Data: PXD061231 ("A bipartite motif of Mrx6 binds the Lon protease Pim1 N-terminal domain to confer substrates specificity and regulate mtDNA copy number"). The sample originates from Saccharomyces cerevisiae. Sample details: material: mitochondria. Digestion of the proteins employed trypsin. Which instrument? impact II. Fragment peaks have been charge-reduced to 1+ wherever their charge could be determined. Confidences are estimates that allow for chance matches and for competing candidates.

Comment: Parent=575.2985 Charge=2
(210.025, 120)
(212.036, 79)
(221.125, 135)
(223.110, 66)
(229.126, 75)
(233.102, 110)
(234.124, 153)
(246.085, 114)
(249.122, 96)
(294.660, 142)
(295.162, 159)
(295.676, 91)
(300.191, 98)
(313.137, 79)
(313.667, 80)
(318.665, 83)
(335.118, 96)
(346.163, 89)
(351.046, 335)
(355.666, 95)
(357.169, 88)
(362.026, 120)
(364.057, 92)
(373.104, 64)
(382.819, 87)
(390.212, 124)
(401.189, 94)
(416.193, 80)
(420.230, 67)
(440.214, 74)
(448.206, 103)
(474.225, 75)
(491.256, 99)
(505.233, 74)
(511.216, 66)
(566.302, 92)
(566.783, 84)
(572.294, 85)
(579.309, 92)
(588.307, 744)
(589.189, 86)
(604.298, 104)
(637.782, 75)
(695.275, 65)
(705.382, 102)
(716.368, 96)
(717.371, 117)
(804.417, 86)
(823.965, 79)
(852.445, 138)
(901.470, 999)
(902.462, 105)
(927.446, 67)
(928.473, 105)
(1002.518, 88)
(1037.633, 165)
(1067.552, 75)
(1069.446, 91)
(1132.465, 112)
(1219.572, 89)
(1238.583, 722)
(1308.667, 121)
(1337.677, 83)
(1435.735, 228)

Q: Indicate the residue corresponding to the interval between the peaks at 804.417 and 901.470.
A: gap=97.053; residue=proline (P); residue mass=97.053

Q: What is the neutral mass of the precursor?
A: (m/z − 1.00728) × 2 = 1148.582 Da.

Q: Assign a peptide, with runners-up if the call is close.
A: FTPSLVEGGSR [0.99]

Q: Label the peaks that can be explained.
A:
901.47: y9
221.13: a2
604.30: y6
300.19: int(SLV)
249.12: b2
1002.52: y10
804.42: y8
566.78: p-NH3++
505.23: y5

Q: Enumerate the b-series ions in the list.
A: b2.

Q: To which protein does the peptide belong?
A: Membrane-anchored lipid-binding protein LAM4 (LAM4, P38800), residues 1015 to 1025.

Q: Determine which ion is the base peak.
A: It is y9 at m/z 901.470: the last 9 residues (PSLVEGGSR), charge 1+.